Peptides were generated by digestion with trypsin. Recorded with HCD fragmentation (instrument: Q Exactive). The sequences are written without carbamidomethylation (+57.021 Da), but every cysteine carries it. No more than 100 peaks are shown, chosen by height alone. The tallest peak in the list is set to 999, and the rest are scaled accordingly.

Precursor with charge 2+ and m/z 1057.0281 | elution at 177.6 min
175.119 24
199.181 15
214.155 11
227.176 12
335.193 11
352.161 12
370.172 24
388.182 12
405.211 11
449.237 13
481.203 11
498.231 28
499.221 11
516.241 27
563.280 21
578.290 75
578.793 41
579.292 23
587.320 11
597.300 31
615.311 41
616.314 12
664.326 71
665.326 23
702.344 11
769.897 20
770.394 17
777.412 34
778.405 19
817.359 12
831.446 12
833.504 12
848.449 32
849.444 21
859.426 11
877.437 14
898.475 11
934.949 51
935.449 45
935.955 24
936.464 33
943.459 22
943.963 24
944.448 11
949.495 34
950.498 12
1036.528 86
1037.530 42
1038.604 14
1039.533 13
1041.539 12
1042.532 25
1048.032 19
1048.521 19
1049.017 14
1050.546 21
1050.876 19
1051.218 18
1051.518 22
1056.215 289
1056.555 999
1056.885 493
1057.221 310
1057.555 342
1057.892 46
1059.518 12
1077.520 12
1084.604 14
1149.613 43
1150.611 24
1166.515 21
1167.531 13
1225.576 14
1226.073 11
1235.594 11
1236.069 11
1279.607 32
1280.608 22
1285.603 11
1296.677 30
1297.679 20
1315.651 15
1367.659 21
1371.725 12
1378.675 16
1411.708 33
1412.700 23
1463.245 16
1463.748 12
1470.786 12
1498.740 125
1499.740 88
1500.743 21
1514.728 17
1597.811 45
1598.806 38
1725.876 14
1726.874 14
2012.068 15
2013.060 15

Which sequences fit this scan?
TAGSAQVSDFLSTAITNNSTK (99%)

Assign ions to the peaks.
y3 +STK 335.193
y4 +N 449.237
y5 +N 563.280
y6 +T 664.326
y7 +I 777.412
y8 +A 848.449
y9 +T 949.495
y10 +S 1036.528
y11 +L 1149.613
y12 +F 1296.677
y13 +D 1411.708
y14 +S 1498.740
y15 +V 1597.811
y16 +Q 1725.876
b5 388.182
b6 +Q 516.241
b7 +V 615.311
b8 +S 702.344
b11 +DFL 1077.520
b5-H2O 370.172
b6-H2O 498.231
b6-NH3 499.221
b7-H2O 597.300
b11-H2O 1059.518
b7 iso1 616.314
y6 iso1 665.326
y9 iso1 950.498
y10 iso1 1037.530
y11 iso1 1150.611
y12 iso1 1297.679
y13 iso1 1412.700
y14 iso1 1499.740
y14 iso2 1500.743
y15 iso1 1598.806
y16 iso1 1726.874